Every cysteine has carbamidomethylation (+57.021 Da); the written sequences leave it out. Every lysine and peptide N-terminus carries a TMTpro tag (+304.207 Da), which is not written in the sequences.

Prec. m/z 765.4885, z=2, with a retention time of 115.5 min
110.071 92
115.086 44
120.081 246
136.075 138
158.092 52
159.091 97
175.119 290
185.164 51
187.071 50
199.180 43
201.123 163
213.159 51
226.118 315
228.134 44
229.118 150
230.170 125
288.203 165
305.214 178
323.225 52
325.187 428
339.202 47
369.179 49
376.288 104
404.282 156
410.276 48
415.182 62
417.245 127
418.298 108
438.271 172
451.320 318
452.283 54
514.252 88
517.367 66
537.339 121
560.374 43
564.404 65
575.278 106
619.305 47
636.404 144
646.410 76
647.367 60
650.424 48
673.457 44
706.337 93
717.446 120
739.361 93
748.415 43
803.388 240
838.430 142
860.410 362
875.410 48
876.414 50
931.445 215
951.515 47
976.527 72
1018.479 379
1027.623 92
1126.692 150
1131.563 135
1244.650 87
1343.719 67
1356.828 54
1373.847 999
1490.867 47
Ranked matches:
* VVGLLAGTLGVAR, strong
Molecular formula: C63[13C]7H125N17[15N]2O18; Error: -0.1 ppm; Share of listed intensity explained: 13%; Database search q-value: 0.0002; Taxon: Mus musculus; Precursor neutral mass: 1528.962 Da; Order taken from the database: L5-A12
What each peak is:
175.12 → y1
305.21 → cleaved tag
404.28 → b1
1126.69 → y12
376.29 → a1
1027.62 → y11
158.09 → y1-NH3
673.46 → b4
560.37 → b3

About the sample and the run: Sample source (organism): Mus musculus. Cleaved with trypsin. Instrument of acquisition: Orbitrap Fusion Lumos.